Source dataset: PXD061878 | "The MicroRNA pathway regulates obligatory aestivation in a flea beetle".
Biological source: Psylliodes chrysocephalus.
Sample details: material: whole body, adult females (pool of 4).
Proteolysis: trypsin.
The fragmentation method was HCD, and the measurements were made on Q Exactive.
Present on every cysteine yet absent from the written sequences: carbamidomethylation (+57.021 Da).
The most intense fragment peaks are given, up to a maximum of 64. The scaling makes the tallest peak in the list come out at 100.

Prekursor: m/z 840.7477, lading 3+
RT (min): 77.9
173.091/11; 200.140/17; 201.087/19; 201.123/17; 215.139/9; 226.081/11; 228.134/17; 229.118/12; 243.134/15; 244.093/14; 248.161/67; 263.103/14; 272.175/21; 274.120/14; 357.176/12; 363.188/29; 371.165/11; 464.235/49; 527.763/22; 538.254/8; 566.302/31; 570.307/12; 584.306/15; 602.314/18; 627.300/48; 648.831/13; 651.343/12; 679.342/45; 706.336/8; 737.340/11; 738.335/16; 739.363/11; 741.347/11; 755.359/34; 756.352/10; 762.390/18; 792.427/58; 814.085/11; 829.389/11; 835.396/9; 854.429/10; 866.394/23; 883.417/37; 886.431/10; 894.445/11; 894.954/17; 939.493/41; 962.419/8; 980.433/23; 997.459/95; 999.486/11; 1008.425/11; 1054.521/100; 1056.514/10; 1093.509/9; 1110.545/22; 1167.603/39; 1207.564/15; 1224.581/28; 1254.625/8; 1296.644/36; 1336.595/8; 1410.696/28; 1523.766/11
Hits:
1. AELDHLLFDLENLNQQYTDTK - 99%
Molecular formula: C111H170N28O39; Error: +1.3 ppm; Explained intensity: 81%; From protein: KASH domain-containing protein (PSYICH_LOCUS12718, A0A9P0D983); Protein's organism: Psylliodes chrysocephalus
Peak identities: 173.091 (a(2)), 200.140 (internal NL-28), 201.087 (b(2)), 201.123 (internal LD-28), 215.139 (internal EL-28), 226.081 (internal EN-18), 228.134 (internal NL), 229.118 (internal LD), 243.134 (internal EL), 244.093 (internal EN), 248.161 (y(2)), 263.103 (internal FD), 357.176 (internal LEN), 363.188 (y(3)), 371.165 (internal NQQ), 464.235 (y(4)), 527.763 (b(9)^2), 584.306 (b(10)^2), 627.300 (y(5)), 648.831 (b(11)^2), 651.343 (a(6)), 679.342 (b(6)), 737.340 (y(6)-18), 738.335 (y(6)-17), 755.359 (y(6)), 762.390 (b(13)^2), 792.427 (b(7)), 866.394 (y(7)-17), 883.417 (y(7)), 939.493 (b(8)), 980.433 (y(8)-17), 997.459 (y(8)), 1054.521 (b(9)), 1093.509 (y(9)-17), 1110.545 (y(9)), 1167.603 (b(10)), 1207.564 (y(10)-17), 1224.581 (y(10)), 1296.644 (b(11)), 1336.595 (y(11)-17), 1410.696 (b(12)), 1523.766 (b(13))